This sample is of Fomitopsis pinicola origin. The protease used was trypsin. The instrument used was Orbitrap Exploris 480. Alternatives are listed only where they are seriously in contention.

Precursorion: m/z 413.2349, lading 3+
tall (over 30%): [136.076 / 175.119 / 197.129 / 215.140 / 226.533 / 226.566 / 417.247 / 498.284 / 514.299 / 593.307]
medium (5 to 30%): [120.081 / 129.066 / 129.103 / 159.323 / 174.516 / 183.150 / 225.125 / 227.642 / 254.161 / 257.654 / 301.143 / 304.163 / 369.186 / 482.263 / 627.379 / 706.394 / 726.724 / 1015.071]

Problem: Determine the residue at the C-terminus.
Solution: Arginine [R].

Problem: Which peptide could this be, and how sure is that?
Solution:
#1 EIPRDLPLER: 99%

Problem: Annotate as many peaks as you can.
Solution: 498.284 [y8^2+], 593.307 [b5-H2O], 514.299 [y4], 175.119 [y1], 215.140 [a2], 417.247 [y3], 257.654 [y4^2+], 304.163 [y2], 369.186 [internal-PRD], 225.125 [b2-H2O], 706.394 [b6-H2O], 254.161 [internal-PR], 627.379 [y5]

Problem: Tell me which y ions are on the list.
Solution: y1, y2, y3, y4, y5 and y8.

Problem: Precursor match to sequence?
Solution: Expected m/z 413.2348; deviation +0.2 ppm.